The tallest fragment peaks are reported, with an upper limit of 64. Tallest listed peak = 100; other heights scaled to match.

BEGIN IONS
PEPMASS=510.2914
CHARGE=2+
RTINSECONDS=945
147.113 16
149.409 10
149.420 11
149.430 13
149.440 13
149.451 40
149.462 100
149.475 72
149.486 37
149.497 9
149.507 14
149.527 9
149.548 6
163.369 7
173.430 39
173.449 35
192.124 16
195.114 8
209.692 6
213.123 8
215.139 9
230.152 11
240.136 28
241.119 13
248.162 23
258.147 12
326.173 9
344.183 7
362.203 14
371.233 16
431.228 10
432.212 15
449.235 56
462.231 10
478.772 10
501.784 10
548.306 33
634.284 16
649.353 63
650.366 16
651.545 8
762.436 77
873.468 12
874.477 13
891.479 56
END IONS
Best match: KELTVSNTK
Posterior probability: 99%
Elemental formula: C43H78N12O16 | Calculated monoisotopic mass: 1018.5659 Da | Mass error: +2.3 ppm | Backbone bonds with an ion: 8 of 8 | Source protein: ATP-dependent RNA helicase CshA (CD630_07610, Q189V7) | Species: Clostridioides difficile | Precursor neutral mass: 1018.568 Da | Order not fixed by the main ion series: none
Fragment matches:
| m/z | ion |
|---|---|
| 147.113 | y(1) |
| 248.162 | y(2) |
| 362.203 | y(3) |
| 449.235 | y(4) |
| 548.306 | y(5) |
| 649.353 | y(6) |
| 762.436 | y(7) |
| 891.479 | y(8) |
| 258.147 | b(2) |
| 371.233 | b(3) |
| 873.468 | b(8) |
| 431.228 | y(4)-H2O |
| 432.212 | y(4)-NH3 |
| 240.136 | b(2)-H2O |
| 241.119 | b(2)-NH3 |
| 230.152 | a(2) |
| 501.784 | precursor-NH3^2 |
| 215.139 | internal LT |
| 326.173 | internal ELT-H2O |
| 344.183 | internal ELT |
| 874.477 | b(8) M+1 |

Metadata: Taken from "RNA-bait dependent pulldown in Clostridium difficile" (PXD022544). The analysed material came from Clostridioides difficile 630. RNA-binding proteins of Clostridium difficile strain 630 were captured from cell lysate with biotinylated bait RNAs on streptavidin beads and identified by mass spectrometry. Experimental condition: strain: 630; material: cell lysate; extract: RNA-bait pull-down eluate (streptavidin beads). Protease: trypsin. Fragmentation by HCD; spectra measured on Orbitrap Fusion.